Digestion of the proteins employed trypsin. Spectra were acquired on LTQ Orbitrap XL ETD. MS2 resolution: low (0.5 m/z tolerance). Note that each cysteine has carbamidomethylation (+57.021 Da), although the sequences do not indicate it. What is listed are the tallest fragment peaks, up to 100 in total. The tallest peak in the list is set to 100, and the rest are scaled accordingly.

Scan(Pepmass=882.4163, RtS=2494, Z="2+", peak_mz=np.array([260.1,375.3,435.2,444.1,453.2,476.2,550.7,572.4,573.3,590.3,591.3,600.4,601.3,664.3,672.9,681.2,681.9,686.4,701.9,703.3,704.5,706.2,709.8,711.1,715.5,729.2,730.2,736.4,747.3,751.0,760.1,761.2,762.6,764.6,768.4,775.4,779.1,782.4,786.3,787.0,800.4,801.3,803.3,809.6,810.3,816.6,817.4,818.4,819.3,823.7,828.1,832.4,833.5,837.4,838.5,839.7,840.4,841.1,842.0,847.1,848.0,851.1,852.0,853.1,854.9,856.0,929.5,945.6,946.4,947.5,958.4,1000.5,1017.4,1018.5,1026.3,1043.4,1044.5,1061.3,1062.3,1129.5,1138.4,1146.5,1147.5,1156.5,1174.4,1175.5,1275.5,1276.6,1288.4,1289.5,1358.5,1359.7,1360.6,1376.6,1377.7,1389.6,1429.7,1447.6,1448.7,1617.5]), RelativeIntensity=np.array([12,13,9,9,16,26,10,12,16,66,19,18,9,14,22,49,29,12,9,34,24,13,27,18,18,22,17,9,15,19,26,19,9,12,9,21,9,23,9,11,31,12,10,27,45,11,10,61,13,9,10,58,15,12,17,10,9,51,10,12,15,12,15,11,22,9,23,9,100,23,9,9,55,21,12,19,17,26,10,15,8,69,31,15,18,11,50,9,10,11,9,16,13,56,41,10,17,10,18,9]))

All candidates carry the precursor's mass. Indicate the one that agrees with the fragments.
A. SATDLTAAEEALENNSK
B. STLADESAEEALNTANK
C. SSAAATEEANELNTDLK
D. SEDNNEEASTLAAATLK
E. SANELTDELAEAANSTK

Answer: C

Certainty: 0.99
Ions assigned: y2 at 260.1; y3 at 375.3; y4 at 476.2; y5 at 590.3; y5 iso1 at 591.3; y6 at 703.3; b8-H2O at 729.2; b8 at 747.3; b9-H2O at 800.4; b9-H2O iso1 at 801.3; b9 at 818.4; b9 iso1 at 819.3; y7 at 832.4; y7 iso1 at 833.5; y8 at 946.4; y8 iso1 at 947.5; y9-NH3 at 1000.5; y9 at 1017.4; y9 iso1 at 1018.5; b11-H2O at 1043.4; b11 at 1061.3; b11 iso1 at 1062.3; y10-NH3 at 1129.5; y10 at 1146.5; y10 iso1 at 1147.5; b12-H2O at 1156.5; b12 at 1174.4; b12 iso1 at 1175.5; y11 at 1275.5; y11 iso1 at 1276.6; b13 at 1288.4; y12 at 1376.6; y12 iso1 at 1377.7; b14 at 1389.6; y13-H2O at 1429.7; y13 at 1447.6